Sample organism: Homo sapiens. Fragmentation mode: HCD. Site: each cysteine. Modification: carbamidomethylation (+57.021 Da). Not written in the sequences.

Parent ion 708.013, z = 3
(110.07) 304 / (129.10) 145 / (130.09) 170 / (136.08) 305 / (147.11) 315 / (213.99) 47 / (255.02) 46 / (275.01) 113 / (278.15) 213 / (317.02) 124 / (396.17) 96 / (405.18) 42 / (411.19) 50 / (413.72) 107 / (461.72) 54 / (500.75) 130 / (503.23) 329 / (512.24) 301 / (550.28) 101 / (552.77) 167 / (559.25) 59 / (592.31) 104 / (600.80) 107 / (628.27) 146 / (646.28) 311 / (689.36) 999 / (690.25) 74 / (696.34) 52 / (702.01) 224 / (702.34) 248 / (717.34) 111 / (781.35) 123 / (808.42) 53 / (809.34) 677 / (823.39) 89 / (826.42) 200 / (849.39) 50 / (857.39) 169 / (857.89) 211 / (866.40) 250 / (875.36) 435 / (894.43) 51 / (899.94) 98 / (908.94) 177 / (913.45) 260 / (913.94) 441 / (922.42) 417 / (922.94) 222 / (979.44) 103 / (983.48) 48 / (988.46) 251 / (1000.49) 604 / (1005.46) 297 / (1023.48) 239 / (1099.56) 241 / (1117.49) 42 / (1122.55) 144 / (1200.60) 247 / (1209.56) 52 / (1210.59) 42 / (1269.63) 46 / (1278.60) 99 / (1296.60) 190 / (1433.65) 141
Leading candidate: RDGTESYLTVSSHPNSLMK
How sure: very strong
Chemical formula: C89H144N26O32S
Share of listed intensity explained: 88%
Protein match: Serine/threonine-protein kinase PLK1 (PLK1, P53350)
Location: 456-474
Fragment matches: 110.07 imm(H), 129.10 y1-H2O+, 130.09 y1-NH3+, 136.08 imm(Y), 147.11 y1+, 278.15 y2+, 396.17 b7-H2O++, 405.18 b7++, 413.72 y7++, 461.72 b8++, 500.75 y9++, 503.23 b9-H2O++, 512.24 b9++, 550.28 y10++, 552.77 b10-H2O++, 559.25 b5+, 592.31 y5+, 600.80 y11++, 628.27 b6-H2O+, 646.28 b6+, 689.36 y6+, 702.01 prec-H2O+++, 702.34 prec-NH3+++, 717.34 b13++, 781.35 a7+, 808.42 y7-H2O+, 809.34 b7+, 826.42 y7+, 857.39 b16-H2O++, 857.89 b16-NH3++, 866.40 b16++, 894.43 a8+, 913.45 y8+, 913.94 b17-H2O++, 922.42 b8+, 922.94 b17++, 979.44 b18-H2O++, 983.48 y18++, 988.46 b18++, 1000.49 y9+, 1005.46 b9-H2O+, 1023.48 b9+, 1099.56 y10+, 1122.55 b10+, 1200.60 y11+, 1209.56 b11+, 1278.60 b12-H2O+, 1296.60 b12+, 1433.65 b13+